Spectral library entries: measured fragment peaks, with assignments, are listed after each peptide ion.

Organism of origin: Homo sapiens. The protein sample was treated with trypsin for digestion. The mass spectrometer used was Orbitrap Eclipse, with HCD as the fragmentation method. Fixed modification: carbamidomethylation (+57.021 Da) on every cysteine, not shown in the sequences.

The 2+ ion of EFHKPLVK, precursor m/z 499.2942
(120.0803,13) imm. F|(129.1019,100) y1-H2O|(130.0860,50) y1-NH3|(143.1175,87)|(147.1123,77) y1|(171.1122,12)|
(173.0711,9)|(187.1071,12)|(201.0652,8)|(209.0919,7)|(211.1440,12) int. PL|(226.1180,14)|
(231.1123,12)|(244.1270,10)|(246.1803,22) y2|(249.1228,33) a2|(252.1087,7)|(261.1549,30)|
(265.1085,11)|(266.1601,20) int. HK|(267.1235,11)|(274.1878,11)|(285.1353,8) int. FH|(293.1028,18)|
(295.1185,7)|(310.2100,13) int. PLV|(314.1478,11)|(321.0972,11)|(338.1241,8)|(352.2345,8)|
(353.7038,21)|(361.2384,63) y6++|(368.1723,10)|(396.1658,28) b3-H2O|(397.1559,6)|(403.2383,35)|
(405.6604,15)|(412.2450,7)|(414.1759,28) b3|(418.1868,10)|(434.7752,17) y7++|(435.1405,8)|
(435.2712,6)|(438.3088,13) y4-H2O|(456.3165,59) y4|(473.1991,6)|(481.7825,6)|(490.2225,10)|
(490.2941,58)|(524.2588,22) b4-H2O|(542.2707,13) b4|(550.1653,20)|(566.4017,7)|(567.1911,6)|
(575.3657,12)|(584.4115,40) y5|(627.2824,21)|(721.4667,25) y6|(722.4455,9)|(734.3963,8) b6-H2O|
(810.3151,13)|(827.3455,8)|(833.4639,16) b7-H2O|(851.4803,11) b7
Estimated probability: 0.99